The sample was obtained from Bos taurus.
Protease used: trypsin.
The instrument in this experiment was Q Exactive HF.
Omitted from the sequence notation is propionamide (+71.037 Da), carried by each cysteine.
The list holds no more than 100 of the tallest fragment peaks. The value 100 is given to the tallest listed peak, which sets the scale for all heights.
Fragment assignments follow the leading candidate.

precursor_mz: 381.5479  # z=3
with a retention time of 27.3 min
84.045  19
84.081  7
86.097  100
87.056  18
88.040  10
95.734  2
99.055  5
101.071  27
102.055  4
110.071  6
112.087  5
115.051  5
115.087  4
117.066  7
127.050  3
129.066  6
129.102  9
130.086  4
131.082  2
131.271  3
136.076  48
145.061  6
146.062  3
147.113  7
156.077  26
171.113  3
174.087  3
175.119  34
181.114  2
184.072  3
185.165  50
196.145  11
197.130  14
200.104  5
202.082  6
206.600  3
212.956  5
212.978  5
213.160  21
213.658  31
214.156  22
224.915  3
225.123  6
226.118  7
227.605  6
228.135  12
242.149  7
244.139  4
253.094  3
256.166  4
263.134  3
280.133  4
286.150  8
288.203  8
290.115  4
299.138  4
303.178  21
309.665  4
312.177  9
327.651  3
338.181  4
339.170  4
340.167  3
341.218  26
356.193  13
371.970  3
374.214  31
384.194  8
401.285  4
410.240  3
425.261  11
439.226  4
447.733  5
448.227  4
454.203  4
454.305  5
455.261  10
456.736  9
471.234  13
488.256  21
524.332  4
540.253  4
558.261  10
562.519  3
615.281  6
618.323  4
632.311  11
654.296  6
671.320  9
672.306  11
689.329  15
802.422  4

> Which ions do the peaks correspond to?
* 175.119 = y1 +R
* 303.178 = y2 +Q
* 374.214 = y3 +A
* 488.256 = y4 +N
* 632.311 = y6 +GS
* 689.329 = y7 +G
* 802.422 = y8 +I
* 213.160 = b2 +LV
* 341.218 = b3 +Q
* 454.305 = b4 +I
* 286.150 = y2-NH3
* 471.234 = y4-NH3
* 558.261 = y5-NH3
* 615.281 = y6-NH3
* 671.320 = y7-H2O
* 672.306 = y7-NH3
* 456.736 = y9-H2O 2+
* 185.165 = a2
* 115.051 = internal-GG
* 117.066 = internal-GS-CO
* 127.050 = internal-GS-H2O
* 145.061 = internal-GS
* 171.113 = internal-IG
* 174.087 = internal-SN-CO
* 184.072 = internal-SN-H2O
* 200.104 = internal-AQ
* 202.082 = internal-SN
* 214.156 = internal-QI-CO
* 228.135 = internal-VQ
* 242.149 = internal-QI
* 356.193 = internal-QIGG
* 84.045 = Imm-Q-NH3
* 86.097 = Imm-L/I
* 87.056 = Imm-N
* 101.071 = Imm-Q
* 112.087 = Imm-R-NH3

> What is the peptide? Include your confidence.
LVQIGGSNAQR
ID confidence: firm

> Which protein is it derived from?
Tetratricopeptide repeat protein 38 (FLJ20699, Q0V7L6), residues 405 to 415; the same sequence is also encoded elsewhere (other genes: 1).